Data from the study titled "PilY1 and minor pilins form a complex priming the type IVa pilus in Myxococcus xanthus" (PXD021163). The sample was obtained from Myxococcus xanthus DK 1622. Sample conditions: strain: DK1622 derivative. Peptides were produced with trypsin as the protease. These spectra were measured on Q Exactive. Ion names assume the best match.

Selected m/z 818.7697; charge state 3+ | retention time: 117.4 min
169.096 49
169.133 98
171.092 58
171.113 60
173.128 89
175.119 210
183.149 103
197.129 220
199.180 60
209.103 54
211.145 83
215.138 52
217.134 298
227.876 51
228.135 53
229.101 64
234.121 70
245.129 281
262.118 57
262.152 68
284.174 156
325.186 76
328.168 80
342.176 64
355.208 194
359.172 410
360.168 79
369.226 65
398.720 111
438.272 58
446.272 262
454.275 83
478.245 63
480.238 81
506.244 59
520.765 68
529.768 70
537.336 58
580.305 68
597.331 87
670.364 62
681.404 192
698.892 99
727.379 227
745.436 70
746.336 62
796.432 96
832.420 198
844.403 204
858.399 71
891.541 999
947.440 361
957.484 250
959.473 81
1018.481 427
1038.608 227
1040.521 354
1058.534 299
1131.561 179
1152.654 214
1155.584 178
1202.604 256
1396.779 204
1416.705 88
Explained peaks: 169.133 a2, 171.113 internal-VA, 183.149 internal-PL-28, 197.129 b2, 209.103 internal-AH, 211.145 internal-PL, 215.138 internal-IT, 217.134 internal-PF-28, 228.135 internal-LN, 234.121 internal-FN-28, 245.129 internal-PF, 262.118 internal-FN, 284.174 y2, 325.186 internal-PLN, 355.208 y3, 359.172 internal-PFN, 438.272 internal-PLNL, 446.272 y8^2, 454.275 y4, 506.244 internal-PFNF, 537.336 internal-PLNLV, 681.404 y6, 698.892 y12^2, 844.403 b8, 891.541 y8, 957.484 b9, 1038.608 y9, 1040.521 b10-18, 1058.534 b10, 1152.654 y10, 1155.584 b11, 1396.779 y12, 1416.705 b13
Top hit: VPVGPC[Carbamidomethyl]SFITPFNFPLNLVAHK
How sure: 99%
Competing matches: none close
Chemical formula: C117H176N28O28S | Precursor mass error: -2.3 ppm | Share of listed intensity explained: 63% | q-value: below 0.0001 | Measured neutral mass: 2453.287 Da | Order taken from the database: V1-P2, V3-F8, P15-L16, N17-L18, H21-K22
Likely interfering peptide: QNVAAIQAMLDVAIADEDVNLSR, 3+, precursor 819.42. Ions: 175.119 y1, 262.152 y2, 342.176 b3, 597.331 b6, 796.432 b8, 832.420 y7, 947.440 y8, 1018.481 y9, 1131.561 y10, 1202.604 y11